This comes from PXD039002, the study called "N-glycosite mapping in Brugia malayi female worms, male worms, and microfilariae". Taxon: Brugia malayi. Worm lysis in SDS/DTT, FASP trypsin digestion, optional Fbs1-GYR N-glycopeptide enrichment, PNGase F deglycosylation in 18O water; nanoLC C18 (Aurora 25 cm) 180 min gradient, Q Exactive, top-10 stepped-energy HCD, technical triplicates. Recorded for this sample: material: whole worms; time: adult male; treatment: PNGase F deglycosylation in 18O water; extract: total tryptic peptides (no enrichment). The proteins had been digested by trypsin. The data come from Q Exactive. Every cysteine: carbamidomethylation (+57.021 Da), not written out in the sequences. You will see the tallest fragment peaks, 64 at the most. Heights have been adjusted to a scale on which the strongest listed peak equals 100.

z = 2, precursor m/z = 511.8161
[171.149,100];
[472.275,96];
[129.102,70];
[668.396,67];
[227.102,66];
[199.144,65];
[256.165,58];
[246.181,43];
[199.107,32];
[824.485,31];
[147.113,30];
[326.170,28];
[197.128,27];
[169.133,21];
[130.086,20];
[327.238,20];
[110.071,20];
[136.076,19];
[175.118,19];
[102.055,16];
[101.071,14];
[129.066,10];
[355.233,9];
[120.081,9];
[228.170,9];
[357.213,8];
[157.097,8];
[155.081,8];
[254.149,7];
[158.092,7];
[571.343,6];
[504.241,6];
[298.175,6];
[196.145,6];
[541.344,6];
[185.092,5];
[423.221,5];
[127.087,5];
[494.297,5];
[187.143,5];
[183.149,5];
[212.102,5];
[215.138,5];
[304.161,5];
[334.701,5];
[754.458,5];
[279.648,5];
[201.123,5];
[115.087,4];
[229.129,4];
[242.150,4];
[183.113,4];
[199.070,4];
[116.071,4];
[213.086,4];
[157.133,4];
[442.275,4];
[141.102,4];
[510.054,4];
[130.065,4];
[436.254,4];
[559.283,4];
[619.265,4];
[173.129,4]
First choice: VVGVPVPEVK
Match probability: 0.99
PTMs: none
Calculated monoisotopic mass: 1021.6172 Da
Error: +0.5 ppm
Explained intensity: 77%
Bond coverage: 7 of 9
Observed mass: 1021.618 Da
Peak identities: 147.113 (y1); 246.181 (y2); 472.275 (y4); 571.343 (y5); 668.396 (y6); 334.701 (y6²⁺); 824.485 (y8); 199.144 (b2); 256.165 (b3); 355.233 (b4); 129.102 (y1-H2O); 130.086 (y1-NH3); 357.213 (y3-H2O); 171.149 (a2); 228.170 (a3); 327.238 (a4); 157.097 (int. VG); 169.133 (int. VP-CO); 197.128 (int. VP); 199.107 (int. PE-CO); 227.102 (int. PE); 254.149 (int. GVP); 326.170 (int. VPE); 423.221 (int. PVPE); 102.055 (E immonium)